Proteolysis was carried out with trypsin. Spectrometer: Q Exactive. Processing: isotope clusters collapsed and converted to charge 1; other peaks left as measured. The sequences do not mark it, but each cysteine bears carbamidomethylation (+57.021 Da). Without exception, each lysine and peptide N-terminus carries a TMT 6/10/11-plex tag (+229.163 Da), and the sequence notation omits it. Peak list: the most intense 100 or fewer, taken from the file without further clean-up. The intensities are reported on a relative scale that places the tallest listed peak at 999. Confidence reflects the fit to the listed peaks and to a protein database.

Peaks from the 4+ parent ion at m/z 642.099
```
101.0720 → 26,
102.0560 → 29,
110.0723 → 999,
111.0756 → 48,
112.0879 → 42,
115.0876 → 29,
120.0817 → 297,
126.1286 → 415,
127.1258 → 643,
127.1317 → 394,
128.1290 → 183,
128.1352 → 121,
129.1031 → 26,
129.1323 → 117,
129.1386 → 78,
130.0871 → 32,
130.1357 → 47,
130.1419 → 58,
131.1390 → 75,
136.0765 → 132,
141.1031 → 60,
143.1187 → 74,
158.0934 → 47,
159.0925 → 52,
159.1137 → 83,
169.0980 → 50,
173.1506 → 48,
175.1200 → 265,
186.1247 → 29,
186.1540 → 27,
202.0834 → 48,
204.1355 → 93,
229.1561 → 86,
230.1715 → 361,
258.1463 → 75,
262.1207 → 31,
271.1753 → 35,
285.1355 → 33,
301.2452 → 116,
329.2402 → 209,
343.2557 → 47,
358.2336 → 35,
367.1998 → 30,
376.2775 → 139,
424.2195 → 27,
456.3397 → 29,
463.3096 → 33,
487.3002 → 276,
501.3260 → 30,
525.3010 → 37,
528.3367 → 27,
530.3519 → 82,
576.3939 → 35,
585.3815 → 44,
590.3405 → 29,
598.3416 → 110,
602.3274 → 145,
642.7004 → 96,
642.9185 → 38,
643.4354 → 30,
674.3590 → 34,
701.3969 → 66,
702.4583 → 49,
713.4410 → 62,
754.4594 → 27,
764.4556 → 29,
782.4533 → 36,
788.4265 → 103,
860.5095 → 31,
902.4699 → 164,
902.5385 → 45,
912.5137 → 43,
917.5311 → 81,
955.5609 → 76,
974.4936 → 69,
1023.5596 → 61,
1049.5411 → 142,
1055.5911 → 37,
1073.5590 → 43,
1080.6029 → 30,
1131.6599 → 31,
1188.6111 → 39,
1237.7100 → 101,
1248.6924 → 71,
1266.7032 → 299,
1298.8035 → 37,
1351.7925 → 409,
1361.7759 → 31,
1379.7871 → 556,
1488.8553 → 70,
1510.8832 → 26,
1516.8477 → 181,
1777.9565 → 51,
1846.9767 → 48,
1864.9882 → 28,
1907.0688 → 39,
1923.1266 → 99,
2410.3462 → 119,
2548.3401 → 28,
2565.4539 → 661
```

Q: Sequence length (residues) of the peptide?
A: It contains 23 residues.

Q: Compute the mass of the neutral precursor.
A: Applying (m/z − 1.00728) × 4 yields 2564.367 Da.

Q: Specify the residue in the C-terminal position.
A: That is arginine (R).

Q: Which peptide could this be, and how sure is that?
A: VPGDGTRPAVSLHFNSVDGAALR [0.99]

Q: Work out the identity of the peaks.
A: 110.0723 H immonium; 127.1258 reporter ion; 1379.7871 b12; 126.1286 reporter ion; 1351.7925 a12; 127.1317 reporter ion; 230.1715 tag ion; 1266.7032 b11; 120.0817 F immonium; 487.3002 y5; 175.1200 y1; 329.2402 b1; 128.1290 reporter ion; 1516.8477 b13; 902.4699 y9; 602.3274 y6; 1049.5411 y10; 128.1352 reporter ion; 129.1323 reporter ion; 301.2452 a1; 598.3416 b4; 788.4265 y8; 129.1386 reporter ion; 131.1390 reporter ion; 258.1463 internal-AVS; 1248.6924 b11-H2O; 1488.8553 a13; 701.3969 y7; 141.1031 internal-PA-CO; 130.1419 reporter ion; 1777.9565 b15; 169.0980 internal-PA; 1846.9767 b16-H2O; 111.0756 H immonium M+1; 202.0834 internal-NS; 158.0934 y1-NH3; 130.1357 reporter ion; 912.5137 b7; 112.0879 R-NH3 immonium; 271.1753 y2-NH3; 285.1355 internal-HF; 1361.7759 b12-H2O; 262.1207 internal-FN; 1080.6029 b9; 590.3405 b10 2+; 1864.9882 b16

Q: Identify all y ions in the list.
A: y1, y5, y6, y7, y8, y9 and y10.

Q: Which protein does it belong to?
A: RNA-binding protein (H16_A1269, Q0KC62), residues 36 to 58.